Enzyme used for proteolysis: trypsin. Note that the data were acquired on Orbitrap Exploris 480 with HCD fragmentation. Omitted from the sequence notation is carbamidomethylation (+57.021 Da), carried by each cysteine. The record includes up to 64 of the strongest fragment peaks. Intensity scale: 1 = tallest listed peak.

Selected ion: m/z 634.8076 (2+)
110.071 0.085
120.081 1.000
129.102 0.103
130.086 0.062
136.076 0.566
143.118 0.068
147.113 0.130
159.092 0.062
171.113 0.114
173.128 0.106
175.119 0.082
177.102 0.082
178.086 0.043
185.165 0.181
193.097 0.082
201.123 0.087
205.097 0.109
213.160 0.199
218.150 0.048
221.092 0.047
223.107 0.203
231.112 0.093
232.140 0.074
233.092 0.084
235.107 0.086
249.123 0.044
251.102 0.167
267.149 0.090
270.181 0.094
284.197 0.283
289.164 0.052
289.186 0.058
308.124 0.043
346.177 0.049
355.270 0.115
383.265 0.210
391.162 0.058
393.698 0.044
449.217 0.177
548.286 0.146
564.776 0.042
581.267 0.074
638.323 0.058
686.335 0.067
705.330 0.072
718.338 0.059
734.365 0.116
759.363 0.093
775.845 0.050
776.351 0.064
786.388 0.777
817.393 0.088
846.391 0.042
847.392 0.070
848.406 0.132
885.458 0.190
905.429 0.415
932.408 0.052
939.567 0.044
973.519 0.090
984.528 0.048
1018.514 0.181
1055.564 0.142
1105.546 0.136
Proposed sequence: YSLGNWVCAAK
Confidence in the match: 99%
Alternatives: none in contention
Theoretical neutral mass: 1267.6019 Da; Error: -1.0 ppm; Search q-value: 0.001; Taxon: Gallus gallus
Assignments:
129.102 → y1-H2O
130.086 → y1-NH3
136.076 → imm Y
147.113 → y1
159.092 → imm W
201.123 → y2-NH3
218.150 → y2
223.107 → a2
233.092 → b2-H2O
251.102 → b2
289.186 → y3
346.177 → b3-H2O
449.217 → y4
548.286 → y5
734.365 → y6
848.406 → y7
905.429 → y8
1018.514 → y9
1105.546 → y10